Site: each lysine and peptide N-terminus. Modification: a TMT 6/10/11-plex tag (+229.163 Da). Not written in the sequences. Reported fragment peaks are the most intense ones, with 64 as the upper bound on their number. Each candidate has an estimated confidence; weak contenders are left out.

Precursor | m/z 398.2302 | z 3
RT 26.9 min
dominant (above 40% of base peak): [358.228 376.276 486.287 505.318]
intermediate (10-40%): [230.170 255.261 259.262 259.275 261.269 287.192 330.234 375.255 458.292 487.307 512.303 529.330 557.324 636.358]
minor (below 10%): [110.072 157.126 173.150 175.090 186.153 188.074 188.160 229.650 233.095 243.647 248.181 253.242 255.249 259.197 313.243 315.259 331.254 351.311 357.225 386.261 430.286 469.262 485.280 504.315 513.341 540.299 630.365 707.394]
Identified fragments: {"y1": 376.28, "y2": 505.32, "y3": 636.36, "y4": 707.39, "b1": 287.19, "b2": 358.23, "b3": 486.29, "b4": 557.32, "y2-18": 487.31, "b3-17": 469.26, "b4-17": 540.30, "a1": 259.20, "a2": 330.23, "a3": 458.29, "a4": 529.33, "cleaved tag": 230.17}
First choice: GAQAMEK
Match confidence: 99%
Elemental formula: C45[13C]8H91N11[15N]2O15S
Bonds covered: 6 of 6
Taxon: Pisum sativum
Observed mass: 1191.669 Da

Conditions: The sample was sourced from Lathyrus oleraceus subsp. oleraceus. Recorded for this sample: material: seed protein isolate. The proteins had been digested by trypsin. Acquired on Q Exactive.